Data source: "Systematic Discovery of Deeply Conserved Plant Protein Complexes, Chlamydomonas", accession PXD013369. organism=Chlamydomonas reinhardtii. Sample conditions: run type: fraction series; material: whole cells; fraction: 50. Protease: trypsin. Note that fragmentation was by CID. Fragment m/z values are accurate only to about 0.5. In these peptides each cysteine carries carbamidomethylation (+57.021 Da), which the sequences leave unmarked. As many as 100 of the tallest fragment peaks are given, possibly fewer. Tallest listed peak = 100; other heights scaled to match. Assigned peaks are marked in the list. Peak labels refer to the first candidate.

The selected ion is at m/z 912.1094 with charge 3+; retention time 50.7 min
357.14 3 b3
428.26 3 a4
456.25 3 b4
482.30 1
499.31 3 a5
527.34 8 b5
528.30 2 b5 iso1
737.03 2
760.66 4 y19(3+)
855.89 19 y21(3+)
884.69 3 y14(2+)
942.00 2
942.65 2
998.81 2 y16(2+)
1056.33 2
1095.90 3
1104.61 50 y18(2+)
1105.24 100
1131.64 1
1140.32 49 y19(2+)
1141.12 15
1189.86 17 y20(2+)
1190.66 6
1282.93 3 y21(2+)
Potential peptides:
#1 GIWVAPDIDNPDYVHDDKLYNFK	good
Monoisotopic mass: 2733.3075 Da | Precursor error: -0.4 ppm | Cleavages seen: 6 of 22 | Species: Chlamydomonas reinhardtii | Measured neutral mass: 2733.306 Da